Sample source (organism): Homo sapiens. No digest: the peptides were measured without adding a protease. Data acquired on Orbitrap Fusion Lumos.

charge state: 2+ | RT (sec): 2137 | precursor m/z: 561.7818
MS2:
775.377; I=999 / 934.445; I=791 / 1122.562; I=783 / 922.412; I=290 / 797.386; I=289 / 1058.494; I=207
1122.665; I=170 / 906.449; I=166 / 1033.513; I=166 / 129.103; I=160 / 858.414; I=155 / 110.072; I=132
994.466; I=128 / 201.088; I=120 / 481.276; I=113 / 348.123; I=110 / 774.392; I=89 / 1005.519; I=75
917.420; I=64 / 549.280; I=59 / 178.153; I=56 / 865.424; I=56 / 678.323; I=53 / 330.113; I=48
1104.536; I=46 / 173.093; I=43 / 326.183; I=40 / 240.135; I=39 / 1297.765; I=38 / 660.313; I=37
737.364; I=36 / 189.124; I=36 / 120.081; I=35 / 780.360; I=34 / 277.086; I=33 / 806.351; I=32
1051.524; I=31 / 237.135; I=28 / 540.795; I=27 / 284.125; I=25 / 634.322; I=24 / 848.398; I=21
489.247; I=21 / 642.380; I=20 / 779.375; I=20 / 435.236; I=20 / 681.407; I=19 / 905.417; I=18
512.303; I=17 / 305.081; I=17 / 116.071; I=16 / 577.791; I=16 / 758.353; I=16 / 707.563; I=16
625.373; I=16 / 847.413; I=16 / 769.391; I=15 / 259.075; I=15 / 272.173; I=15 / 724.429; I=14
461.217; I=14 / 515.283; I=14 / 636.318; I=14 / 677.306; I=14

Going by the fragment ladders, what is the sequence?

The precursor is at m/z 561.7818, its charge is 2+, and its neutral mass is 1121.549 Da.

y-ion ladder, read starting at the C-terminus, from H2O plus a proton (19.018):
y2 189.124: +170.106 = a gap, perhaps A + V, or G + L/I
y3 326.183: +137.059 = H
y4 489.247: +163.064 = Y
y5 636.318: +147.071 = F
y6 737.364: +101.046 = T
y7 865.424: +128.060 = Q
y8 994.466: +129.042 = E
The whole peptide (MH+) lies 128.09 above the last y ion, matching K

b ladder from the N-terminus, baseline proton = 1.007:
b ion 634.322: +633.315 = residues left unassigned
b ion 797.386: +163.064 = Y
b ion 934.445: +137.059 = H
b ion 1033.513: +99.068 = V
Last b ion to whole peptide (MH+, less water): 71.03 = A

Match = KEQTFYHVA, mass (calc.) = 1121.551 Da.

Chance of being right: 0.99
Assignments: {"110.072": "H immonium", "120.081": "F immonium", "189.124": "y2", "240.135": "b2-18", "326.183": "y3", "489.247": "y4", "634.322": "b5", "636.318": "y5", "737.364": "y6", "769.391": "a6", "779.375": "b6-18", "780.360": "b6-17", "797.386": "b6", "847.413": "y7-18", "848.398": "y7-17", "865.424": "y7", "906.449": "a7", "917.420": "b7-17", "934.445": "b7", "994.466": "y8", "1005.519": "a8", "1033.513": "b8", "1122.562": "precursor"}